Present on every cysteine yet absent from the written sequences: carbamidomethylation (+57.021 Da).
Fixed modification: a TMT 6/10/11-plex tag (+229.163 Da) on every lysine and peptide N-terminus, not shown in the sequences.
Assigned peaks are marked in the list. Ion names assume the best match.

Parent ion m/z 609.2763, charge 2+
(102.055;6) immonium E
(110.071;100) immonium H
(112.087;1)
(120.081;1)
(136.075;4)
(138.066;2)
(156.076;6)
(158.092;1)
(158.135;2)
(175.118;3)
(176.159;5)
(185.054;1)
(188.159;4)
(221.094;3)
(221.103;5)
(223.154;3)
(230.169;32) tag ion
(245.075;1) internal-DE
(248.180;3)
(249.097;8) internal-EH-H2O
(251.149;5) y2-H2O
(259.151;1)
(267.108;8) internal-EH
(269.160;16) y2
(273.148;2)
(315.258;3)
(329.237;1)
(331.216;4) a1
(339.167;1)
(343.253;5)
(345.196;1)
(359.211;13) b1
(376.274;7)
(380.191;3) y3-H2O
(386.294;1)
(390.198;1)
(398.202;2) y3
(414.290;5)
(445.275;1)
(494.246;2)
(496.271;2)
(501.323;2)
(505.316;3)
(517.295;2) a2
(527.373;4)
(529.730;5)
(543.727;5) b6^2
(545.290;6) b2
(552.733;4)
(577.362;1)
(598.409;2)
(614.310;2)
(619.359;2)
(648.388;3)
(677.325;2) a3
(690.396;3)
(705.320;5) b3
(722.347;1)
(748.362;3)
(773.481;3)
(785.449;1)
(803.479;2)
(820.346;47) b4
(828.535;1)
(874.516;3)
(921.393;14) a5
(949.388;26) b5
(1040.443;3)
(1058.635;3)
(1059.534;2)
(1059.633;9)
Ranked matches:
1. EWCDEHL (confident, 99%)
Calculated monoisotopic mass: 1216.5386 Da
Bonds covered: 6 of 6
From protein: Barrier-to-autointegration factor 1 (NEMVEDRAFT_v1g195148, A7T0B6)
Position in protein: 81-87
Order not fixed by the main ion series: none

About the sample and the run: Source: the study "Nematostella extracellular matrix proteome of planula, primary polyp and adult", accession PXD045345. Sample origin: Nematostella vectensis. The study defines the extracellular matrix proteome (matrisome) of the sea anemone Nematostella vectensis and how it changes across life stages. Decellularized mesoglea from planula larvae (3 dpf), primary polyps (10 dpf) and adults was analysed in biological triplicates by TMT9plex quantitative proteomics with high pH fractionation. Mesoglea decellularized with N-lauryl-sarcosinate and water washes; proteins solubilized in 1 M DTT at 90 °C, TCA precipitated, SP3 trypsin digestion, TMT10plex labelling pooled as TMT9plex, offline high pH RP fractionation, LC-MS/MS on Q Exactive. Sample conditions: material: decellularized mesoglea (extracellular matrix). Digestion: trypsin. Source instrument: Q Exactive.